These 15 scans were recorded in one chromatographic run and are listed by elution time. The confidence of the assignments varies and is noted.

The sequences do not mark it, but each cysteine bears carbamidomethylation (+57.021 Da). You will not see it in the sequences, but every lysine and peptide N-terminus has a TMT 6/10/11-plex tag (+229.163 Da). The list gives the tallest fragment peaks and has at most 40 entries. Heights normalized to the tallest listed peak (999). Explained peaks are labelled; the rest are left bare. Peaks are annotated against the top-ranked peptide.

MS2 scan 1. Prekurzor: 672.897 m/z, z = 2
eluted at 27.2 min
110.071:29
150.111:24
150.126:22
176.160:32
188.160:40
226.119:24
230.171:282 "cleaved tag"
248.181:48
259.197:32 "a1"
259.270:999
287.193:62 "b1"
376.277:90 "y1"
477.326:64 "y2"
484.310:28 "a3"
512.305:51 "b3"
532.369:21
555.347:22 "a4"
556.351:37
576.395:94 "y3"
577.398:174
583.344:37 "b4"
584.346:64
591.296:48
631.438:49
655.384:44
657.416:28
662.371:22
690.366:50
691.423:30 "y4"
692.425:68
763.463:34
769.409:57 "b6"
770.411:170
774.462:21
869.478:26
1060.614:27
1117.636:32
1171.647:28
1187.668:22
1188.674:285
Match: GPQAAN[+0.9840]VTK
Chance of being right: 0.99
Backbone bonds with an ion: 7 of 8
Order not shown by the fragments: P2-Q3

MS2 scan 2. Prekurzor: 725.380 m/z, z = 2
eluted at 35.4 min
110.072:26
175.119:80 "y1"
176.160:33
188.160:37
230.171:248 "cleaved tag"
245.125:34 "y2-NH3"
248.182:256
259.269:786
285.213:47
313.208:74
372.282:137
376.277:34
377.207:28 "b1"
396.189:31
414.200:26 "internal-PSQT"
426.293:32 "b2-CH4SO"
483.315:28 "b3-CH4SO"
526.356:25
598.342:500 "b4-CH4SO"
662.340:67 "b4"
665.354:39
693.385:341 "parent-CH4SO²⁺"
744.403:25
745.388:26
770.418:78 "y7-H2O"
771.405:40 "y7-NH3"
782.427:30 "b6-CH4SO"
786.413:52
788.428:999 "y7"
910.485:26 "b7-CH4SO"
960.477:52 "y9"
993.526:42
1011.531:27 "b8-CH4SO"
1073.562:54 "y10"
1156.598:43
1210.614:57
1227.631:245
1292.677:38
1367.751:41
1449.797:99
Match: M[+15.9949]IGDPSQTISR
Chance of being right: 0.75

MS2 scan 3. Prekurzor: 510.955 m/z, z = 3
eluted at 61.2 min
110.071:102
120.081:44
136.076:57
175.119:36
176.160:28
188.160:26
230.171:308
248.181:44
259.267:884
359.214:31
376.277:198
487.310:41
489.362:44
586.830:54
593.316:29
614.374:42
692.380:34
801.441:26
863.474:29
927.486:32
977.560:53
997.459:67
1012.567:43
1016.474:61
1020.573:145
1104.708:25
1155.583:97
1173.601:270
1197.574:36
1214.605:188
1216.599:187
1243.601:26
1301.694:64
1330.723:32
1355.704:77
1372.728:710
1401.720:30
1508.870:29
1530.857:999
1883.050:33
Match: unassigned

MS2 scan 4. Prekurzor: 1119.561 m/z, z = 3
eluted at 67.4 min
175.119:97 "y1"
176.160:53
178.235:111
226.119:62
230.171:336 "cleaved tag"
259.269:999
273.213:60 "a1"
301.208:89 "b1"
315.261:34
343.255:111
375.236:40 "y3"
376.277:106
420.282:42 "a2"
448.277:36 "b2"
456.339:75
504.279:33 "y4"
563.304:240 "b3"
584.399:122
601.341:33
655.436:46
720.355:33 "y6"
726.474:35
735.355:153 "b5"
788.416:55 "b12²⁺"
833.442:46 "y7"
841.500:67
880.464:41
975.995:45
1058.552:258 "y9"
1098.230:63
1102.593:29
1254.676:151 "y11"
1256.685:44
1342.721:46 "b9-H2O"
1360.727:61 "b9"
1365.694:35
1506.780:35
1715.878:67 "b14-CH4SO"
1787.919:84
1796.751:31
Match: AFDGDKGPNTGGM[+15.9949]GAYSPVPQISEETVR picked at isotope +2
Chance of being right: 0.90
Backbone bonds with an ion: 13 of 27
Order not shown by the fragments: G4-D5, K6-N9, T10-G12, M13-S17, P18-V19, P20-Q21, S23-E24, T26-V27

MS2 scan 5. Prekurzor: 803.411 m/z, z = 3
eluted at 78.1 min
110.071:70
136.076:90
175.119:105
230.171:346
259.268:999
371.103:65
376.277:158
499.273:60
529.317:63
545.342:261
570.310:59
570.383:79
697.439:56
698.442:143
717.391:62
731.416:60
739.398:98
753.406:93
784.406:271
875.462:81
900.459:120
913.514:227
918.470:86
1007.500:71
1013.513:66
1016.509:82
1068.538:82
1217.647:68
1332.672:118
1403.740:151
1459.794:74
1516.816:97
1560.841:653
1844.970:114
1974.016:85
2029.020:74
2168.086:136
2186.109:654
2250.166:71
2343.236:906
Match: no confident match

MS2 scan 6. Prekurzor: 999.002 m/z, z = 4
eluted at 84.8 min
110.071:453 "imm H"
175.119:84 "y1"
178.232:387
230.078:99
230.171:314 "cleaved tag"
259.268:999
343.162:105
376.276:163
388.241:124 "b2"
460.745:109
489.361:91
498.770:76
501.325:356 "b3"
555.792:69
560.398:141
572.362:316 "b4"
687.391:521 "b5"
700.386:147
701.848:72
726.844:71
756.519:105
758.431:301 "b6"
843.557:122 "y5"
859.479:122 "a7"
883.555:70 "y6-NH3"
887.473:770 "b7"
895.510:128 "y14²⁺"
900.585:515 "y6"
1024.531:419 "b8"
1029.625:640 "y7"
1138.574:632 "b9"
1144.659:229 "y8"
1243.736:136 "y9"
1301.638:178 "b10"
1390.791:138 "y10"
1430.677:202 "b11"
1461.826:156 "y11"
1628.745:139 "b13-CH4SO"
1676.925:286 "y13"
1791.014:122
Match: SAIAN[+0.9840]AEHNYEM[+15.9949]DANNLVISQAFVDEGPTLKR
Chance of being right: 0.99
Backbone bonds with an ion: 20 of 31
Order not shown by the fragments: S1-A2, M12-V18, S20-Q21, P28-K31

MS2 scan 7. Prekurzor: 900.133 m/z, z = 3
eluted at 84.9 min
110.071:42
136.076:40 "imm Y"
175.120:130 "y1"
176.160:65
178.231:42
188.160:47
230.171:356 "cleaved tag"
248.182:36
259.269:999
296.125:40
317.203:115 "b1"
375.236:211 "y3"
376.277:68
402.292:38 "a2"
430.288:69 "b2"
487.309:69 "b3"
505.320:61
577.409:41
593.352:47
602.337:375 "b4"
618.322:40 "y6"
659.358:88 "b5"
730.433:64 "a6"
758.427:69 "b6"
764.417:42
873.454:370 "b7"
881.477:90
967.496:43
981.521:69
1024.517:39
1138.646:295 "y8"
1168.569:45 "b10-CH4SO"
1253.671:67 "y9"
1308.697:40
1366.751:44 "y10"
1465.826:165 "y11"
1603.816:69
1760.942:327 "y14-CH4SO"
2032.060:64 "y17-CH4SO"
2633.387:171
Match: SLGN[+0.9840]GVDPM[+15.9949]DVIDKYGADSLR picked at isotope +1
Chance of being right: 0.90
Backbone bonds with an ion: 14 of 20
Order not shown by the fragments: P8-D10, K14-Y15, G16-D18, S19-L20

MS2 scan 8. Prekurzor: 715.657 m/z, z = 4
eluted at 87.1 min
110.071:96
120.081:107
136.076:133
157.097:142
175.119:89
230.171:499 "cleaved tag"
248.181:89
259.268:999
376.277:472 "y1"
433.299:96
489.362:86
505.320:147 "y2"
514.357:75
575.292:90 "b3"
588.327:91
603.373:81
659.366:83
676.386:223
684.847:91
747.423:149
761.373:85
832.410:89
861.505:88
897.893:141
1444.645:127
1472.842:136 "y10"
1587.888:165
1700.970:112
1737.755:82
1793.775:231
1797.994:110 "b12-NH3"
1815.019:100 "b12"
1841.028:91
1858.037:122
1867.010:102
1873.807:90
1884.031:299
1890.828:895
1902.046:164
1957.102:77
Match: N[+0.9840]ETEKAIAAIWQDVLNVEK
Chance of being right: 0.65

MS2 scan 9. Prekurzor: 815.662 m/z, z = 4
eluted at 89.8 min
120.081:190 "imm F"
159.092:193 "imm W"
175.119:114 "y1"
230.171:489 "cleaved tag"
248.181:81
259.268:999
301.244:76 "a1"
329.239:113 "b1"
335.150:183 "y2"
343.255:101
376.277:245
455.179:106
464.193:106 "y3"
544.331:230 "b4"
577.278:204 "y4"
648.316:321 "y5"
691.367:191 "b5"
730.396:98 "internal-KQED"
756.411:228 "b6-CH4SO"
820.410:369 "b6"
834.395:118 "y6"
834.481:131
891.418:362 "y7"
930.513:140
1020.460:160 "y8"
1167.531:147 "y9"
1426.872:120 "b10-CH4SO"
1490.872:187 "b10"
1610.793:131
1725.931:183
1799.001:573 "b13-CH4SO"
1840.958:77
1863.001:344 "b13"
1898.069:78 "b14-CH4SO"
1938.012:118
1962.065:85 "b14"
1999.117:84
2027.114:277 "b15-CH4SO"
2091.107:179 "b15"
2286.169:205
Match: VASGM[+15.9949]ELSLKQEDVEFEGWAIECR picked at isotope +2
Chance of being right: 0.99
Backbone bonds with an ion: 16 of 23
Order not shown by the fragments: A2-G4, L7-K10, Q11-D13

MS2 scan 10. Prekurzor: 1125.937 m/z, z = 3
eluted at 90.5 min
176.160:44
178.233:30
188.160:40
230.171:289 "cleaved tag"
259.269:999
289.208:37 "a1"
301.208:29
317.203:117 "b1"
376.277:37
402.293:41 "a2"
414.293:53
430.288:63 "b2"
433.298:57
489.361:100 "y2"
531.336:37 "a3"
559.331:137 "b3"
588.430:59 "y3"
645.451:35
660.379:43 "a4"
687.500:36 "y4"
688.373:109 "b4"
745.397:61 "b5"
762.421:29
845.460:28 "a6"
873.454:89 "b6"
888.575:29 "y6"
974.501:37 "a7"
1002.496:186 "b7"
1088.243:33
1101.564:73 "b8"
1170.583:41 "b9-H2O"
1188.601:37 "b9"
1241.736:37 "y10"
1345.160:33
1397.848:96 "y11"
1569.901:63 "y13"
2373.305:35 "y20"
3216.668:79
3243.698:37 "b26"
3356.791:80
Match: SLEEGQEVSFEIVEGN[+0.9840]RGPQASNVVKL picked at isotope +1
Chance of being right: 0.90
Backbone bonds with an ion: 17 of 26
Order not shown by the fragments: F10-E14, G15-N16, G18-A21, S22-N23

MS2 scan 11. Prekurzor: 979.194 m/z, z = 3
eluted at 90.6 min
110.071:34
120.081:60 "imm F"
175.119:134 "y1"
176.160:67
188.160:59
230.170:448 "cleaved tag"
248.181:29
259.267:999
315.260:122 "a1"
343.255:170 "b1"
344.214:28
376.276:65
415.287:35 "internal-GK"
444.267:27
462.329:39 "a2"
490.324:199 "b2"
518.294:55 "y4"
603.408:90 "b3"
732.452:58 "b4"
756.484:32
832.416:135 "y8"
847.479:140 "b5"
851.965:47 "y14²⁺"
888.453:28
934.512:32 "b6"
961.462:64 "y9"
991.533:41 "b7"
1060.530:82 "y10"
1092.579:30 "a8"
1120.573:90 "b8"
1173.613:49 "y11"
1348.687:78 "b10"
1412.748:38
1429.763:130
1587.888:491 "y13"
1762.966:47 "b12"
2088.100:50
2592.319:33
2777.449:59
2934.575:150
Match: LFIEDSGELN[+0.9840]GKIVEGAGETLER
Chance of being right: 0.99
Backbone bonds with an ion: 16 of 22
Order not shown by the fragments: G11-K12, G16-E19, T20-E22

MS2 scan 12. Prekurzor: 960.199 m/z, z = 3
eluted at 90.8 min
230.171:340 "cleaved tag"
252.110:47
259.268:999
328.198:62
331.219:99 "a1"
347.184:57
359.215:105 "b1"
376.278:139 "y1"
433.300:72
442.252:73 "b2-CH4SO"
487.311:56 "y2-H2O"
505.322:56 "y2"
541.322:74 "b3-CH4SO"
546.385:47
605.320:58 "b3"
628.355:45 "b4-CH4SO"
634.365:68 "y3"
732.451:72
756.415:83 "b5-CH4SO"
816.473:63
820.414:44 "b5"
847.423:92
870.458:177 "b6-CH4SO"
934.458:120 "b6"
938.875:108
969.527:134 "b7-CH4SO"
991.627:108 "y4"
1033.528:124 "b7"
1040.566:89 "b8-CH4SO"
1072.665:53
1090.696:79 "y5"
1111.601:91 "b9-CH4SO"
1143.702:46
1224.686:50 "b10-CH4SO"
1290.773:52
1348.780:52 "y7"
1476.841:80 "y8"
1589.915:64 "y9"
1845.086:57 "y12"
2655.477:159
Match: EM[+15.9949]VSQNVAALIQEEVKEEK picked at isotope +1
Chance of being right: 0.99
Backbone bonds with an ion: 13 of 18
Order not shown by the fragments: M2-V3, S4-Q5, A8-L10

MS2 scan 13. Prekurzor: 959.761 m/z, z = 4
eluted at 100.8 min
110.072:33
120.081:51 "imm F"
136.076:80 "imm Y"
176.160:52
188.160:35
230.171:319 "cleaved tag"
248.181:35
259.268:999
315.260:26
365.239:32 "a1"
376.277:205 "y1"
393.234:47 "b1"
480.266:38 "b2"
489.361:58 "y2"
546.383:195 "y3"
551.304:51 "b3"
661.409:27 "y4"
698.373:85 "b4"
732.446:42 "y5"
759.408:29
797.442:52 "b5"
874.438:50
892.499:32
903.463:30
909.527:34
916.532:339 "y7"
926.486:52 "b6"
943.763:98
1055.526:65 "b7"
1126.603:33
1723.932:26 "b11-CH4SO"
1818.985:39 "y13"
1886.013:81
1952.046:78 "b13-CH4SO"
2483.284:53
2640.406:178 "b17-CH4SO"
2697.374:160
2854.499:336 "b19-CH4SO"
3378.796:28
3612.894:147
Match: YSAFVEEVM[+15.9949]KEIDEKSDVDPSADGLK picked at isotope +2
Chance of being right: 0.99
Backbone bonds with an ion: 14 of 25
Order not shown by the fragments: V8-D13, E14-D19, P20-S21

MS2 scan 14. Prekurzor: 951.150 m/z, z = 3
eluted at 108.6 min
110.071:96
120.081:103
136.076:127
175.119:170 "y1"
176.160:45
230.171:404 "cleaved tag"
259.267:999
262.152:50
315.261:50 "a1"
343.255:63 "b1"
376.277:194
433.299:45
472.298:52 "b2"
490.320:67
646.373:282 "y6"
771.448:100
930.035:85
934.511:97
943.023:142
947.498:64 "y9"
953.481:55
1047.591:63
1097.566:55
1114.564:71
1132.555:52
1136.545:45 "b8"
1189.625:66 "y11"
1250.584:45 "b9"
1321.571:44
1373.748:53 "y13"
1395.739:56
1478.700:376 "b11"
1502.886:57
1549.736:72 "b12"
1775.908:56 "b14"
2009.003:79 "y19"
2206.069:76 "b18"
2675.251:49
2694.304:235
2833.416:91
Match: IENQEGVDNIDAILEVSDGLMVAR + a sodium ion in place of a proton (+21.982 Da) (site open)
Chance of being right: 0.90

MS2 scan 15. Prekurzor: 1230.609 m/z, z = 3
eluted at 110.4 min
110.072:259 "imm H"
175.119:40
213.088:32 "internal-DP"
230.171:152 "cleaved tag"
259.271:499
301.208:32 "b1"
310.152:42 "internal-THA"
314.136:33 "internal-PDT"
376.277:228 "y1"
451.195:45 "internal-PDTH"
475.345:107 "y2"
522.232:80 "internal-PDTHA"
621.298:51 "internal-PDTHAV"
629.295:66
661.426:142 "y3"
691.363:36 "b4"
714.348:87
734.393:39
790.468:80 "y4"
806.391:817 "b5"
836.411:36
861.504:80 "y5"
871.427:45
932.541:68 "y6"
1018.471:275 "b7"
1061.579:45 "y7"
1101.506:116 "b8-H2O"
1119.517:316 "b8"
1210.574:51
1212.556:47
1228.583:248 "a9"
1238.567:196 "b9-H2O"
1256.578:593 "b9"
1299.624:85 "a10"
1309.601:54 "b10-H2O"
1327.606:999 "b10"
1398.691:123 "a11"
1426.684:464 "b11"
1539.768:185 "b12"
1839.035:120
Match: AFNEDPDTHAVIMIGEIGGTAEEEAAEWVK picked at isotope +2
Chance of being right: 0.99
Backbone bonds with an ion: 16 of 29
Order not shown by the fragments: F2-E4, P6-D7, M13-E23

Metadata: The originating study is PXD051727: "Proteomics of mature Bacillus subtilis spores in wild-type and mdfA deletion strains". The sample was taken from Bacillus subtilis PY79. Recorded for this sample: strain: PY79; material: mature spores; extract: high pH reversed-phase peptide fraction; fraction: 3. Digestion of the proteins employed trypsin. Acquisition instrument: Orbitrap Fusion.